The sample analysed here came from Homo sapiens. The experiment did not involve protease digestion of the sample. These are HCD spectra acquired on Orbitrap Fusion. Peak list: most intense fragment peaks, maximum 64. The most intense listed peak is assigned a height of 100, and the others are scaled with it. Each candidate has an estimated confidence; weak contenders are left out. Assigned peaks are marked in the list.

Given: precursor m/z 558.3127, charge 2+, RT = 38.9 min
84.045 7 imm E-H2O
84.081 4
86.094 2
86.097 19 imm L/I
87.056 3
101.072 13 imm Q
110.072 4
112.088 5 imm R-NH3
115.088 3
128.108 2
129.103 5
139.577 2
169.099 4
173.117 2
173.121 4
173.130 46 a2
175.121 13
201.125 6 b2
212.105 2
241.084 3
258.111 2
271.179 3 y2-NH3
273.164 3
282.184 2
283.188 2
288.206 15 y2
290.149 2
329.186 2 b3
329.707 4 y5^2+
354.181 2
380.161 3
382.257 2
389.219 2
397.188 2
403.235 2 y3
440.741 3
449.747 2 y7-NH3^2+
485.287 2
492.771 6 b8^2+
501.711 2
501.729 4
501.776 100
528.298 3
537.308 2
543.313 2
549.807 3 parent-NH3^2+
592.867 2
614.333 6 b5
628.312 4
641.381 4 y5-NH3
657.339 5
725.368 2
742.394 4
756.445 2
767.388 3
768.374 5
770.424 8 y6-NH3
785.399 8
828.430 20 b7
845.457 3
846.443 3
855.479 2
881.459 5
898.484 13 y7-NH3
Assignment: SLQERVDRL, probability 99%
Modifications: none
Matched intensity: 44%
Bonds covered: 7 of 8
Organism: Homo sapiens
Observed mass: 1114.611 Da
Order not fixed by the main ion series: S1-L2